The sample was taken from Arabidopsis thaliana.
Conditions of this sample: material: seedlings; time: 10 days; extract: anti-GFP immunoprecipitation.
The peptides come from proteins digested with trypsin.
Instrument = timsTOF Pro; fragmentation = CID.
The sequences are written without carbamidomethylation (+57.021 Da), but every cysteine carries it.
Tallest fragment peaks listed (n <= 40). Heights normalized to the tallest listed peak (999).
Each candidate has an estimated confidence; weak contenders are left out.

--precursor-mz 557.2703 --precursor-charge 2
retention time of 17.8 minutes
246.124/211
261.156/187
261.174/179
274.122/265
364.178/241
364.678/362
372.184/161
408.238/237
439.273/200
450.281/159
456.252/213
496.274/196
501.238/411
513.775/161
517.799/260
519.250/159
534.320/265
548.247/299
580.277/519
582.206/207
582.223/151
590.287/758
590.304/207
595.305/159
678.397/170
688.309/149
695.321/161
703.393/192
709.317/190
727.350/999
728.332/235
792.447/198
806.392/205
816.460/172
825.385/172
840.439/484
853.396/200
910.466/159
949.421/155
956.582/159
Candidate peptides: {"SWLHAEENK": 0.99}
Mods: none
Monoisotopic mass: 1112.5251 Da
Mass error: +0.9 ppm
Bond coverage: 5 of 8
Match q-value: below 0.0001
Residues the ladder does not order: S1-W2, N8-K9
What each peak is: a2 (246.12), y2 (261.16), b2 (274.12), y6²⁺ (364.18), y4-H2O (501.24), y4 (519.25), y5 (590.29), b5 (595.31), y6 (727.35), y7 (840.44), b7 (853.40), b8-H2O (949.42)